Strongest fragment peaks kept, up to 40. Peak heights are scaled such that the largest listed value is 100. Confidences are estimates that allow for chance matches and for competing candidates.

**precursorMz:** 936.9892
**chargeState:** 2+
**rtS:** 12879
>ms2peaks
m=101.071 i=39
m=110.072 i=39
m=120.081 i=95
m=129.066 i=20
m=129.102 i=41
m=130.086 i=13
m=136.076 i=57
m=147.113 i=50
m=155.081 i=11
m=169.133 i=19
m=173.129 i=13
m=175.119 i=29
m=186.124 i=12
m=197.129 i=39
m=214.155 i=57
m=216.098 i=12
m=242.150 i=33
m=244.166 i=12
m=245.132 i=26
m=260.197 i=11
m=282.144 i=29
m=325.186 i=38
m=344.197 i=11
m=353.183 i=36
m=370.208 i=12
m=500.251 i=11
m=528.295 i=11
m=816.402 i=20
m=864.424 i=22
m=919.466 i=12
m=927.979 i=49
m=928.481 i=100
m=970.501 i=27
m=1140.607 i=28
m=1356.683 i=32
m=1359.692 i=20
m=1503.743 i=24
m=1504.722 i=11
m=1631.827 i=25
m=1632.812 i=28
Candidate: QIGAFSEGINNLTHMLK
Conf.: confident
Formula: C82H133N23O25S; Error: +4.0 ppm; Bonds covered: 8 of 16; Protein match: Liprin-beta-1 (PPFIBP1, Q86W92); Residues: 971-987; Protein's organism: Homo sapiens; Precursor neutral mass: 1871.964 Da
Peak identities:
928.481 prec-NH3^2+
120.081 immonium F
214.155 a2
147.113 y1
927.979 prec-H2O^2+
129.102 y1-H2O
110.072 immonium H
101.071 a1
353.183 b4-NH3
242.150 b2
1356.683 y12
282.144 b3-NH3
1140.607 y10
970.501 y8
245.132 internal-ML
1631.827 y15
1503.743 y13
129.066 internal-GA
816.402 y15^2+
130.086 y1-NH3
370.208 b4
260.197 y2
528.295 y4
500.251 b5-NH3

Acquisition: The sample was prepared from Homo sapiens. Experimental condition: material: cell line; strain: TOV112D. The protease here was trypsin. Ions fragmented via HCD.